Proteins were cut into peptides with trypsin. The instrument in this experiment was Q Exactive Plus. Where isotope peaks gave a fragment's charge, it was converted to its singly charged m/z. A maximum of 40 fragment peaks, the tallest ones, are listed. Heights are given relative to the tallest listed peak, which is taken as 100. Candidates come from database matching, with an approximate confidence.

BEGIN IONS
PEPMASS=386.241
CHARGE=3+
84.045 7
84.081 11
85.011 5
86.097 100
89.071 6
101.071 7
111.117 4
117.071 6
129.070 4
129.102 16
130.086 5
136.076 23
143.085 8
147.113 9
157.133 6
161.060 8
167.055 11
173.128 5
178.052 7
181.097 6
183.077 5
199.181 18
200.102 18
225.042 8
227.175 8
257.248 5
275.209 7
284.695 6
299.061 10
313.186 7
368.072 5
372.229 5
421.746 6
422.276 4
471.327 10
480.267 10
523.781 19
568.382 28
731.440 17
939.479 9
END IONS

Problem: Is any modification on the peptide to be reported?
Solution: Negative.

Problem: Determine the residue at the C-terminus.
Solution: K = lysine.

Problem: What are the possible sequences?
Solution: ILAQYPPVKK (confident)

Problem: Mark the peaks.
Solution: 86.097 is imm. L/I, 568.382 is y5, 136.076 is imm. Y, 200.102 is int AQ, 199.181 is a2, 731.440 is y6, 129.102 is y1-H2O, 84.081 is imm. K-NH3, 471.327 is y4, 147.113 is y1, 227.175 is b2, 84.045 is imm. Q-NH3, 275.209 is y2, 101.071 is imm. Q, 313.186 is int LAQ, 421.746 is y7-NH3^2, 284.695 is y5^2, 130.086 is y1-NH3, 422.276 is int PPVK

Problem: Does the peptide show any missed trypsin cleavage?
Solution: Yes, 1; the enzyme did not cut after K9.

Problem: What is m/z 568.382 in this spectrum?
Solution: The ion y5 accounts for m/z 568.382: the last 5 residues (PPVKK), charge 1+.

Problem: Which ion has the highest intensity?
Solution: The signal at m/z 86.097 corresponds to imm. L/I, namely the immonium ion of leucine or isoleucine.